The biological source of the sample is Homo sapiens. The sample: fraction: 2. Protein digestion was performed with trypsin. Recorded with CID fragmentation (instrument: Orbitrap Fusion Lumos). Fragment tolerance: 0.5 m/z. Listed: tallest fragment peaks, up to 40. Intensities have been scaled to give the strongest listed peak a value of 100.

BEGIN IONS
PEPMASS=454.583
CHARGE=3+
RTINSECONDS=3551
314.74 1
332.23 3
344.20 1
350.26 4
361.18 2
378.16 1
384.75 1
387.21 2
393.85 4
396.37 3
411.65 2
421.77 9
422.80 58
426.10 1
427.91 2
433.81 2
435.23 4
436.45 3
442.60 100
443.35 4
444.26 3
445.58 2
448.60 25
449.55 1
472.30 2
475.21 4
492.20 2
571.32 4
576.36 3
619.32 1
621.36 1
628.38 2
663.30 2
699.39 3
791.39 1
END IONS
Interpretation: (tmt)-EIVGASTNWR
Certainty: firm
Other contenders: none
Mods: a TMT 6/10/11-plex tag on the N-terminus; Elemental formula: C57[13C]4H97N16[15N]O18; Calculated mass: 1360.7302 Da; Cleavages seen: 7 of 9; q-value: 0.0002; From protein: Acyl-coenzyme A thioesterase 9, mitochondrial (ACOT9, Q9Y305); Protein positions: 46-55
Peak identities:
332.23: y5^2
350.26: b5^2
361.18: y2
387.21: y7-18^2
393.85: b6^2
396.37: y7^2
435.23: b7-18^2
448.60: prec-18^3
472.30: b2
475.21: y3
571.32: b3
576.36: y4
628.38: b4
663.30: y5
699.39: b5
791.39: y7